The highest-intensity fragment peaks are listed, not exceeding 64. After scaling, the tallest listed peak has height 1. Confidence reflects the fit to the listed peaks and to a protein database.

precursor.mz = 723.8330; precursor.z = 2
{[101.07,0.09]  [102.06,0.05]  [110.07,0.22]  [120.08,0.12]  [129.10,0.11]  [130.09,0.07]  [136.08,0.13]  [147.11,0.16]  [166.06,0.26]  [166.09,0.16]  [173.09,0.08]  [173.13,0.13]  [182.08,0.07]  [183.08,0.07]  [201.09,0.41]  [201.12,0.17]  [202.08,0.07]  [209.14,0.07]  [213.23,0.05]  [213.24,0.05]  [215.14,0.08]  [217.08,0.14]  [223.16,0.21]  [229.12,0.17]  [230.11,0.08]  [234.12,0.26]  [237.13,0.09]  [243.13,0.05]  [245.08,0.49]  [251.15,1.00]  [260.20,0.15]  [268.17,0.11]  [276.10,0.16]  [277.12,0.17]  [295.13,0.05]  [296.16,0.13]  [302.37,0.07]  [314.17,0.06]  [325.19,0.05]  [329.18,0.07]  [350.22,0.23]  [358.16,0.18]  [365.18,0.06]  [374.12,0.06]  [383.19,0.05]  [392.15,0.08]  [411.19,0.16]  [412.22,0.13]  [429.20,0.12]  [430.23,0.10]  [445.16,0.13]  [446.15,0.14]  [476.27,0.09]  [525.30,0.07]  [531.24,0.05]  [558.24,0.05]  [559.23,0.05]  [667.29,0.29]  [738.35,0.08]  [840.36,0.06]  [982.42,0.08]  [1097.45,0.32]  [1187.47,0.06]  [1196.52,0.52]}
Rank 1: LHVDEDMMSEIK, firm
Modified residues: none | Elemental formula: C60H99N15O22S2 | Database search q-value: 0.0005 | Organism: Legionella pneumophila | Neutral mass: 1445.651 Da | Order not shown by the fragments: E5-D6, S9-E10
What each peak is: {"147.11": "y1+", "260.20": "y2+", "476.27": "y4+", "738.35": "y6+", "982.42": "y8+", "1097.45": "y9+", "1196.52": "y10+", "667.29": "y11++", "251.15": "b2+", "350.22": "b3+", "840.36": "b7+", "1187.47": "b10+", "129.10": "y1-H2O+", "130.09": "y1-NH3+", "223.16": "a2+", "102.06": "immonium E", "110.07": "immonium H"}

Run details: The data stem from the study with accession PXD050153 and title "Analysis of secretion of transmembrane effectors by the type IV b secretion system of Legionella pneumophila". The sample material stems from Legionella pneumophila. Digestion of the proteins employed trypsin. Acquired on Q Exactive with HCD.